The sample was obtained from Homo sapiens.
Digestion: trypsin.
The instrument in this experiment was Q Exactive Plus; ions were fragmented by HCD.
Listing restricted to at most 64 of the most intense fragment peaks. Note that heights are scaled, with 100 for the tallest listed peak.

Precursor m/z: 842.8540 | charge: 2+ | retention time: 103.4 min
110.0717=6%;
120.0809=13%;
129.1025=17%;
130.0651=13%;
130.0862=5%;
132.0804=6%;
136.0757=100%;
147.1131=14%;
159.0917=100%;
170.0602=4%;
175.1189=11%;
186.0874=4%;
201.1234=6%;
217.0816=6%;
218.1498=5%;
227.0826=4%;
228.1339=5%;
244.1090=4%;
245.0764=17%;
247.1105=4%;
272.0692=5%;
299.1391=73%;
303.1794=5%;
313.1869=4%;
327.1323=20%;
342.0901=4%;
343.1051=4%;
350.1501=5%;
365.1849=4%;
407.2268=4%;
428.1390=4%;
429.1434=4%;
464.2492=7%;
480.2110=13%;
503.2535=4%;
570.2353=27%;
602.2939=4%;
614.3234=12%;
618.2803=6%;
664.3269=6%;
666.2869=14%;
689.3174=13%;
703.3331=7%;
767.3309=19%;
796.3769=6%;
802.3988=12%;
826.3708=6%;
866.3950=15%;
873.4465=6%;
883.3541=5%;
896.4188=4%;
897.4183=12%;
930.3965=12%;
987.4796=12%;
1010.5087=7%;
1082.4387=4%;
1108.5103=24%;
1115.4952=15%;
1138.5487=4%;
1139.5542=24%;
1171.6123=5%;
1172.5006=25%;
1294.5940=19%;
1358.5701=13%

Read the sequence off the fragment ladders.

Precursor m/z = 842.8540, charge = 2+, neutral mass = 1683.693 Da.

Beginning at water plus a proton (19.018), read the y ions from the C-terminus:
y1 147.1131: +128.0953 = K
y2 218.1498: +71.0367 = A
y3 365.1849: +147.0351 = M(+15.99)
y4 480.2110: +115.0261 = D
y5 666.2869: +186.0759 = W
y6 767.3309: +101.0440 = T
y7 930.3965: +163.0656 = Y
y9 1115.4952: +185.0987 = perhaps A + N, or G + K, or G + Q (order unknown)
y10 1172.5006: +57.0054 = G
y11 1358.5701: +186.0695 = W
Subtracting the last y ion from MH+: 326.13 = a gap consistent with Y + Y

We read the b series from the N-terminus, starting from a proton (1.007):
b2 327.1323: +326.1250 = a gap consistent with Y + Y
b4 570.2353: +243.1030 = perhaps D + K, or D + Q, or E + N, or G + W (order unknown)

Partial sequence: (326.1250 Da)WG(185.0987 Da)YTWDM[+15.9949]AK.

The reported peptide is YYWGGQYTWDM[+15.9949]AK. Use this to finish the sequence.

326.1250 = YY (calculated 326.127)
185.0987 = GQ (calculated 185.080)
Total: 1683.703 Da calculated, 1683.693 Da from the precursor.

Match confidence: very likely
Fragment assignments: 147.11 = y1; 218.15 = y2; 365.18 = y3; 480.21 = y4; 666.29 = y5; 767.33 = y6; 930.40 = y7; 1115.50 = y9; 1172.50 = y10; 1358.57 = y11; 327.13 = b2; 570.24 = b4; 129.10 = y1-18; 130.09 = y1-17; 201.12 = y2-17; 602.29 = y5-64; 1108.51 = y10-64; 299.14 = a2; 186.09 = int(GQ); 244.11 = int(WG); 350.15 = int(YW); 136.08 = immonium Y; 159.09 = immonium W